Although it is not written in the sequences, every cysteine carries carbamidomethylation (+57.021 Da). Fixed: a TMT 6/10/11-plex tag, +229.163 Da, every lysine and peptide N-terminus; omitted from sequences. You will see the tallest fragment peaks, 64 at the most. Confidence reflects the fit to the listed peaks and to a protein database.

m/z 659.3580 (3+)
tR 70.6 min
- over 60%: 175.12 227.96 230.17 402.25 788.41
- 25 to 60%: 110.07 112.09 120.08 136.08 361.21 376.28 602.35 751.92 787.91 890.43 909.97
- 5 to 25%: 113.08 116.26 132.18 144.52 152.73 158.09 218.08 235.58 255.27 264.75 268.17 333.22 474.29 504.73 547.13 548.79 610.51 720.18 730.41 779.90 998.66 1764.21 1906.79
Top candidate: MLQQLSRPEFDLNR
Match confidence: 0.99
Modifications: only the fixed ones
Formula: C83[13C]4H143N24[15N]O25S
Calculated monoisotopic mass: 1975.0512 Da
Matched intensity: 47%
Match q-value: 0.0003
From protein: Serpin, putative (nec, Q9U5W7)
Neutral mass: 1975.052 Da
Residues whose order the peaks leave open: L5-R7, P8-D11, L12-N13
Peak annotations:
175.12 → y1
402.25 → y3
890.43 → y7
361.21 → b1
474.29 → b2
602.35 → b3
730.41 → b4
787.91 → b11(2+)
158.09 → y1-NH3
333.22 → a1
112.09 → imm(R-NH3)
120.08 → imm(F)
230.17 → intact tag
788.41 → b11(2+) iso1

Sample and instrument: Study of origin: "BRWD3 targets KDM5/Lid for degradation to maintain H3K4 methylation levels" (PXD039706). The sample material stems from Drosophila melanogaster. Protein digestion was performed with trypsin. These are HCD spectra acquired on Orbitrap Fusion.